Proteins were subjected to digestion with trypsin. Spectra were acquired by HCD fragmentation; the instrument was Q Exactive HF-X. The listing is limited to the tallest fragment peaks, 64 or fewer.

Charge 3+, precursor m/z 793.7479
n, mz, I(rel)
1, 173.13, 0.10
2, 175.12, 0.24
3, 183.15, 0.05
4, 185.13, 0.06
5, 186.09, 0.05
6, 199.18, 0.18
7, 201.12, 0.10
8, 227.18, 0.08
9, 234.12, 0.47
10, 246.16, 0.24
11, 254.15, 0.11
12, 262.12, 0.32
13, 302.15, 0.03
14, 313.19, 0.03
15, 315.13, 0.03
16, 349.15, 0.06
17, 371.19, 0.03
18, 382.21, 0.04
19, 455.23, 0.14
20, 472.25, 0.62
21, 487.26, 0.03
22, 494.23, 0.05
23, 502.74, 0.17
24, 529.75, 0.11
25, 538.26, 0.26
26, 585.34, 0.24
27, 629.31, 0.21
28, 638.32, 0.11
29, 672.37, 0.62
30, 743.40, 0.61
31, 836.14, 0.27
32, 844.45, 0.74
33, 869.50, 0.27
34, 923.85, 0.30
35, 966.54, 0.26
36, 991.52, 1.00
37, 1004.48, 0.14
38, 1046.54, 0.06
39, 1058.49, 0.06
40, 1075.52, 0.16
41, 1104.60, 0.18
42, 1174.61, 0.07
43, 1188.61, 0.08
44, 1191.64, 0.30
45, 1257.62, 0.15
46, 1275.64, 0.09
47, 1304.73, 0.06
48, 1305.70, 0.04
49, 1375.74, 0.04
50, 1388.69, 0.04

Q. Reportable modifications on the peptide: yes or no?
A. None to report.

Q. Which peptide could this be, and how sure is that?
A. NFSGKDNIQALSIFTASLPEAR [very high]

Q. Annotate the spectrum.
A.
173.13	int LS-28
175.12	y1
185.13	int AL
201.12	int LS
234.12	a2
246.16	y2
262.12	b2
313.19	int IQA
349.15	b3
455.23	y4-17
472.25	y4
487.26	y9-18(2+)
494.23	b9-17(2+)
502.74	b9(2+)
529.75	b10-17(2+)
538.26	b10(2+)
585.34	y5
629.31	b12-18(2+)
638.32	b12(2+)
672.37	y6
743.40	y7
844.45	y8
991.52	y9
1004.48	b9
1058.49	b10-17
1075.52	b10
1104.60	y10
1174.61	y11-17
1188.61	b11
1191.64	y11
1257.62	b12-18
1275.64	b12

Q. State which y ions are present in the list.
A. y1, y2, y4, y5, y6, y7, y8, y9, y10 and y11.

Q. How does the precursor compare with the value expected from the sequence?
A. The calculated value is m/z 793.7483, and the resulting error is -0.5 ppm.

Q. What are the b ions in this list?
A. b2, b3, b9, b10, b11 and b12.

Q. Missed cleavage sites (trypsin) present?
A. Uncut after K5; total 1.